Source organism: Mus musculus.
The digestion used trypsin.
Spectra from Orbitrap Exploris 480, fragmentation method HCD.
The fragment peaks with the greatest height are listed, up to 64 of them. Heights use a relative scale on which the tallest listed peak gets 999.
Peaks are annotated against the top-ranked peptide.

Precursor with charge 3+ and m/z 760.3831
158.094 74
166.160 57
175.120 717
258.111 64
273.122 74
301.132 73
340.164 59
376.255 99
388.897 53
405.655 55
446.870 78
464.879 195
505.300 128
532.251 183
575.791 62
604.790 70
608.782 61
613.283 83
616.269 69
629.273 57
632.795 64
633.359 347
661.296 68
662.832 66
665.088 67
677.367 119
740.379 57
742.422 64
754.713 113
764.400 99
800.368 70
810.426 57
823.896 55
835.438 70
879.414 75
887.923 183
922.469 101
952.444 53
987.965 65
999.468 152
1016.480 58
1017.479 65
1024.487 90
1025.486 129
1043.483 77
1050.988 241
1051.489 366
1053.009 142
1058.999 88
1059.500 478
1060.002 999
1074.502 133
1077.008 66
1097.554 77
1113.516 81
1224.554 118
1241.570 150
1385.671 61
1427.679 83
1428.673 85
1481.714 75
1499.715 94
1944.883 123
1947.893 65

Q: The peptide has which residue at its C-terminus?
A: R, that is, arginine.

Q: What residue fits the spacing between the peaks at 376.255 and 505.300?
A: Here the gap is 129.045, a match for glutamate (E) with its residue mass of 129.043.

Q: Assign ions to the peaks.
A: 175.120 [y1], 532.251 [y5], 661.296 [y6], 823.896 [y15++], 887.923 [y16++], 952.444 [y17++], 376.255 [b1], 505.300 [b2], 633.359 [b3], 764.400 [b4], 835.438 [b5], 922.469 [b6], 1053.009 [b17++], 158.094 [y1-NH3], 273.122 [y2-NH3], 800.368 [y7-NH3], 999.468 [y9-NH3], 1113.516 [y10-NH3], 1241.570 [y11-NH3], 1427.679 [y13-NH3], 879.414 [y16-NH3++], 754.713 [precursor-NH3+++], 1428.673 [y13-NH3 M+1]

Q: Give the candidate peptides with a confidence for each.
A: [TMTpro]-AEQMASVQNAQRENAGDR
P(correct): 0.99
Runners-up: none in contention

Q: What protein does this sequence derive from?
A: Tight junction protein 2 (Tjp2, Q9Z0U1), residues 645 to 662.